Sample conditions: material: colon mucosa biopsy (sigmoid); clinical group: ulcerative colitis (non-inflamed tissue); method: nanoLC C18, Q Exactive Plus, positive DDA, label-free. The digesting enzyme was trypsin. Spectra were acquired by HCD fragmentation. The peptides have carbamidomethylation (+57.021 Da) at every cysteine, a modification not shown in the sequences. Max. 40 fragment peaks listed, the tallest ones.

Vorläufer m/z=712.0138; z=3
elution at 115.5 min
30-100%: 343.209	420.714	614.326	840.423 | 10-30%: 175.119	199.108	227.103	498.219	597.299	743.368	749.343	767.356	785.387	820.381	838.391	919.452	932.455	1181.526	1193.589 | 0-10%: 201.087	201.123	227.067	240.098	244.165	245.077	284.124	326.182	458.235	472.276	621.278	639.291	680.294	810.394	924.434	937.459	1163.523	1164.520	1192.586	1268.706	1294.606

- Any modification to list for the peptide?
  No, none.

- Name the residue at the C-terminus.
  Arginine [R].

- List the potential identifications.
  EQLMHQAVEDLPEGVDPAR [99%]

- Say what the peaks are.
  175.119 (y1); 343.209 (y3); 458.235 (y4); 614.326 (y6); 743.368 (y7); 840.423 (y8); 420.714 (y8++); 639.291 (b5); 767.356 (b6); 838.391 (b7); 937.459 (b8); 1181.526 (b10); 1294.606 (b11); 326.182 (y3-NH3); 597.299 (y6-NH3); 240.098 (b2-H2O); 621.278 (b5-H2O); 749.343 (b6-H2O); 820.381 (b7-H2O); 919.452 (b8-H2O); 1163.523 (b10-H2O); 810.394 (a7); 199.108 (int PE-CO); 227.067 (int ED-H2O); 227.103 (int PE); 245.077 (int ED); 284.124 (int PEG); 498.219 (int PEGVD); 1164.520 (b10-H2O 13C)

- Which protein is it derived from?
  Villin-like protein (VILL, O15195), residues 799 to 817.

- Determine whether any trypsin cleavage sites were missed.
  Missed sites: 0.

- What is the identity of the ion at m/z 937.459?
  The peak at m/z 937.459 is the ion b8, which here means the first 8 residues (EQLMHQAV), charge 1+.

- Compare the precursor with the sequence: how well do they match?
  Compared with the calculated m/z (712.0126), the error amounts to +1.6 ppm.